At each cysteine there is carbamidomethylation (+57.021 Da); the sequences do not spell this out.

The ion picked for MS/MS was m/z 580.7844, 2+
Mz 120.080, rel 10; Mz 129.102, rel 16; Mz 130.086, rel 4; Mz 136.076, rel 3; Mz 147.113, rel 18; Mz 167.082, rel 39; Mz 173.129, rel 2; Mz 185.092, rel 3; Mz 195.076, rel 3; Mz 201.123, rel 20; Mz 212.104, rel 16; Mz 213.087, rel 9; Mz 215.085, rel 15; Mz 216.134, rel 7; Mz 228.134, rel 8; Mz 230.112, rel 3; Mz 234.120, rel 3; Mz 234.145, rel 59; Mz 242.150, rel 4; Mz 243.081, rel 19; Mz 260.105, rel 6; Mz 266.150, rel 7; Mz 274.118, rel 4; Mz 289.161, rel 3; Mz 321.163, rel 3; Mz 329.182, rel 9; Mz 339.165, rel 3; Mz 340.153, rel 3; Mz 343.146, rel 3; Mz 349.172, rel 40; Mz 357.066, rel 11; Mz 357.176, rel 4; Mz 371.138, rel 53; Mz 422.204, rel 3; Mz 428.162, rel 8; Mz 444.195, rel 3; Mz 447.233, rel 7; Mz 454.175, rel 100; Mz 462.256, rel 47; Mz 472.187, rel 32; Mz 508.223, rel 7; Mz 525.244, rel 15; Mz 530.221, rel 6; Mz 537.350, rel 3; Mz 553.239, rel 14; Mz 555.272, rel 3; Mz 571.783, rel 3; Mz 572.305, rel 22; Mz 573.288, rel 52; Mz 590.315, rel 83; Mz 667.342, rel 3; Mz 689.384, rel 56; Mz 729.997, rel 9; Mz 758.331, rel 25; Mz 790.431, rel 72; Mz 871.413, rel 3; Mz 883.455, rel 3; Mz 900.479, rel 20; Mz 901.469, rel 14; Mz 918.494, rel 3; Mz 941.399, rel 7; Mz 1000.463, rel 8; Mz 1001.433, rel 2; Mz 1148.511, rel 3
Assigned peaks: 147.113 is y1; 234.145 is y2; 349.172 is y3; 462.256 is y4; 590.315 is y5; 689.384 is y6; 790.431 is y7; 918.494 is y8; 243.081 is b2; 371.138 is b3; 472.187 is b4; 129.102 is y1-H2O; 130.086 is y1-NH3; 216.134 is y2-H2O; 572.305 is y5-H2O; 573.288 is y5-NH3; 900.479 is y8-H2O; 901.469 is y8-NH3; 454.175 is b4-H2O; 553.239 is b5-H2O; 215.085 is a2; 343.146 is a3; 444.195 is a4; 571.783 is precursor-H2O++; 173.129 is TV-CO internal; 201.123 is TV internal; 212.104 is QT-H2O internal; 228.134 is VQ internal; 230.112 is QT internal; 242.150 is QL internal; 260.105 is MQ internal; 329.182 is QTV internal; 357.176 is QLD internal
Interpretation: (-17.03)-QMQTVQLDSK - 99%
PTMs: cyclisation to pyroglutamate on the N-terminus; Precursor error: -0.1 ppm; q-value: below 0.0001

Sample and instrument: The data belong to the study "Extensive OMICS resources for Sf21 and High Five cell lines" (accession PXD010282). Species in the dataset: Spodoptera frugiperda and Trichoplusia ni. Conditions of this sample: strain: High Five; material: cells; extract: tryptic peptides, high pH reversed-phase prefractionated; method: MaxQuant Andromeda peak list, HCD FTMS. Peptides were generated by digestion with trypsin. Where isotope peaks gave a fragment's charge, it was converted to its singly charged m/z.